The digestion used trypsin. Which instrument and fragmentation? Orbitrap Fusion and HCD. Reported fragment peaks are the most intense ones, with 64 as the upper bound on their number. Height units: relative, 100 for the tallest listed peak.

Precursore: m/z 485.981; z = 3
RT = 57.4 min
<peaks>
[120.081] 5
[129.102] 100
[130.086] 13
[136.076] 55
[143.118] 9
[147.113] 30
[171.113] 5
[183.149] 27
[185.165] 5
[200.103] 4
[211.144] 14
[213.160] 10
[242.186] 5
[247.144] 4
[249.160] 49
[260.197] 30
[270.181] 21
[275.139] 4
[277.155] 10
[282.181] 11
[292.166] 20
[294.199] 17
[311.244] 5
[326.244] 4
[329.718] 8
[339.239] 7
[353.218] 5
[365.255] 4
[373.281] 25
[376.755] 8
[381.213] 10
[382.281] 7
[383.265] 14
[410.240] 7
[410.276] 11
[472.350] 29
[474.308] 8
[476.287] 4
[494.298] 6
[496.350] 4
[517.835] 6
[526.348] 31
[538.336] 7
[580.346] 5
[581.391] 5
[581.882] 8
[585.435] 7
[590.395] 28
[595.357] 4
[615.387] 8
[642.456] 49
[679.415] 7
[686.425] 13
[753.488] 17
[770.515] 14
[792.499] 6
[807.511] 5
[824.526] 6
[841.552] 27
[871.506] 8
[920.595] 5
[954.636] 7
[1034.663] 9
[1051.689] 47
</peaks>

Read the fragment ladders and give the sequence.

A neutral mass of 1454.921 Da follows from the precursor at m/z 485.981 with charge 3+.

y series from the C-terminal end, starting value H2O + H+ (19.018):
y1 147.113: +128.095 = K
y2 260.197: +113.084 = L/I
y3 373.281: +113.084 = L/I
y4 472.350: +99.069 = V
y5 585.435: +113.085 = L/I
y6 642.456: +57.021 = G
y7 770.515: +128.059 = Q
y8 841.552: +71.037 = A
y9 954.636: +113.084 = L/I
y10 1051.689: +97.053 = P
MH+ exceeds the last y ion by 404.24, corresponding to residues not identified by this step

Beginning at a proton (1.007), read the b ions from the N-terminus:
b2 277.155: +276.148 = a gap that fits L/I + Y (order open)
b(n) 615.387: +338.232 = residues not identified by this step
b(n) 686.425: +71.038 = A
b(n) 871.506: +185.081 = a gap that fits A + N, or G + Q (order open)

The complement of y 1051.689 lies 128.09 from b 277.155: K

Result: (276.148 Da)KPLAQGLVLLK, incomplete where a mass is shown. Each L may be isoleucine.

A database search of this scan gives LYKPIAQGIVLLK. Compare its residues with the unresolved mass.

LY weighs 276.147, for the gap of 276.148.
Peptide mass: 1454.922 Da (calculated).

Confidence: 99%
Peak labels: 147.113 is y1, 260.197 is y2, 373.281 is y3, 472.350 is y4, 585.435 is y5, 642.456 is y6, 770.515 is y7, 841.552 is y8, 954.636 is y9, 1051.689 is y10, 526.348 is y10(2+), 590.395 is y11(2+), 277.155 is b2, 615.387 is b5, 686.425 is b6, 871.506 is b8, 129.102 is y1-18, 130.086 is y1-17, 242.186 is y2-18, 753.488 is y7-17, 824.526 is y8-17, 1034.663 is y10-17, 517.835 is y10-17(2+), 581.882 is y11-17(2+), 249.160 is a2, 143.118 is int. GI-28, 171.113 is int. GI, 183.149 is int. PI-28, 185.165 is int. IV-28, 200.103 is int. AQ, 211.144 is int. PI, 213.160 is int. IV, 270.181 is int. GIV, 282.181 is int. PIA, 292.166 is int. YK, 326.244 is int. IVL, 339.239 is int. KPI, 383.265 is int. GIVL, 410.240 is int. PIAQ, 410.276 is int. KPIA, 580.346 is int. PIAQGI, 136.076 is immonium Y